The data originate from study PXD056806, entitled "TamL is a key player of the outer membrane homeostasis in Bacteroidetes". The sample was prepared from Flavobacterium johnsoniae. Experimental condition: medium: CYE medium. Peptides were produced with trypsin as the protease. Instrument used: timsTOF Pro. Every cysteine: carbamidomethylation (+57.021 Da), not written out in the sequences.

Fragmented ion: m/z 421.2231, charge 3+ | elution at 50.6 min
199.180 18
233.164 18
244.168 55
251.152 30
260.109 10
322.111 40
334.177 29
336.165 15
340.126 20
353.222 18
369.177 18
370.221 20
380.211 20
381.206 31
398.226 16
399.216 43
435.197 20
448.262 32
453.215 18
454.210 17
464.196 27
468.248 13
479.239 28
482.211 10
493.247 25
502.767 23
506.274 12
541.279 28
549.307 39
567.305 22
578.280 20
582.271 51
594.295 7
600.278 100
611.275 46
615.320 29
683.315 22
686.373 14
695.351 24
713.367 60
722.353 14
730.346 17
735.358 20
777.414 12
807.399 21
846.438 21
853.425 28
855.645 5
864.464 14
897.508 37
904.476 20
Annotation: b5+ at 600.278, b6+ at 713.367, y2+ at 244.168, b5-H2O+ at 582.271, y5+ at 549.307, y4+ at 448.262, b8-H2O+ at 853.425, b6-H2O+ at 695.351, y8-H2O+ at 846.438, b3-H2O+ at 380.211, int(HSD) at 340.126, a3+ at 370.221, a2+ at 233.164, int(IHSD) at 453.215, b3+ at 398.226, y8+ at 864.464, y7+ at 777.414
Likeliest peptide: FIHSDLTGFPK
Estimated probability: 0.99
Modifications: none | Formula: C60H88N14O16 | Calculated mass: 1260.6503 Da | Mass error: -2.2 ppm | Share of listed intensity explained: 42% | Bonds covered: 6 of 10 | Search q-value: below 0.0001 | Protein: Fe-S oxidoreductase-like protein (Fjoh_4583, A5FB45) | Taxon: Flavobacterium johnsoniae | Observed mass: 1260.647 Da | Residues whose order the peaks leave open: F1-H3, G8-F9, P10-K11